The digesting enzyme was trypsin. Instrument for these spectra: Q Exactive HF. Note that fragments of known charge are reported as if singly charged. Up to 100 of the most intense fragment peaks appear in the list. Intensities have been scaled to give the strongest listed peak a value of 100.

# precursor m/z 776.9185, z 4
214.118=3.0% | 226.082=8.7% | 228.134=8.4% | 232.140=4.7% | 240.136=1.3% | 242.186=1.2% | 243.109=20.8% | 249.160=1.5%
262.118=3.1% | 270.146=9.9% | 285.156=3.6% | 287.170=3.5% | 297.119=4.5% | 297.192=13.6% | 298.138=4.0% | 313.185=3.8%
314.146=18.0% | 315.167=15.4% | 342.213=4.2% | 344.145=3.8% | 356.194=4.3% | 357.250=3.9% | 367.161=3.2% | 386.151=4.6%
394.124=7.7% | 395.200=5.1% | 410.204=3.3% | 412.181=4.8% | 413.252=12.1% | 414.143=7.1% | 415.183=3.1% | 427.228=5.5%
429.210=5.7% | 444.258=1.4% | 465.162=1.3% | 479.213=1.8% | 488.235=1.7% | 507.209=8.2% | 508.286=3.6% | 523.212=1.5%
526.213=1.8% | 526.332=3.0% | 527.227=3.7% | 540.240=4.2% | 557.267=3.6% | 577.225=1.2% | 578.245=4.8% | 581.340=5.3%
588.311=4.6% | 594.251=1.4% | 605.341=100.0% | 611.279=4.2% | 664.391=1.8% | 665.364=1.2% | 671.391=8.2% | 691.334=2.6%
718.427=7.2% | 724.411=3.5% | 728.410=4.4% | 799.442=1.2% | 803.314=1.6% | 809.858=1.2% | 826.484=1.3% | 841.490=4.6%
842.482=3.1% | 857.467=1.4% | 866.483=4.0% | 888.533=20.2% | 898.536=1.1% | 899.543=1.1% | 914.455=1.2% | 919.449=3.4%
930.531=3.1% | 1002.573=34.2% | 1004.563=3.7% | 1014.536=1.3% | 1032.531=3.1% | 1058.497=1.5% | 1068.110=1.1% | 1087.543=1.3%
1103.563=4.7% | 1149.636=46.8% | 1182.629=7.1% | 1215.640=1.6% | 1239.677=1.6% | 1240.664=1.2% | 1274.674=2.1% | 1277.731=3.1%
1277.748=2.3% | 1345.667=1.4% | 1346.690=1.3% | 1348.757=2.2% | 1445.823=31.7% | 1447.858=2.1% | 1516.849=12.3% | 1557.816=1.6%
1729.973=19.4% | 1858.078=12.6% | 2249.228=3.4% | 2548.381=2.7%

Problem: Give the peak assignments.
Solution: 214.12 internal GGV, 228.13 internal NI, 232.14 y2, 240.14 internal APA, 242.19 internal IK, 243.11 internal NQ, 262.12 internal FN, 285.16 internal NLG, 287.17 a3, 297.19 internal PAK, 298.14 b3-NH3, 313.19 internal QAI, 314.15 internal NQA, 315.17 b3, 342.21 internal KGGV, 344.15 internal IDD, 356.19 internal INQ, 394.12 internal DDY, 395.20 y3, 412.18 b4-NH3, 415.18 internal AIDD, 427.23 internal INQA, 429.21 b4, 444.26 internal PAKF, 507.21 internal IDDY, 508.29 y4, 540.24 b5-NH3, 557.27 b5, 588.31 y5-NH3, 605.34 y5, 611.28 b6-NH3, 718.43 y6, 888.53 y8, 914.46 b18 2+, 1002.57 y9, 1149.64 y10, 1182.63 y22 2+, 1277.73 y11, 1348.76 y12, 1445.82 y13, 1516.85 y14, 1729.97 y17, 1858.08 y18, 2249.23 y21, 2548.38 y24

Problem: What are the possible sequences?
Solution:
  SNINQAIDDYIKGGVAPAKFNLGIPLYGR (prob. 99%)

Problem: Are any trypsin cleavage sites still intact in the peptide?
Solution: 2 found, after K12 and K19.

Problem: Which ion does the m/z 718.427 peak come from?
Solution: Ion: y6. m/z: 718.427. Corresponds to the last 6 residues (IPLYGR), charge 1+.

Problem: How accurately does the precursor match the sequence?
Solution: The m/z calculates to 776.9186, so the error is -0.2 ppm.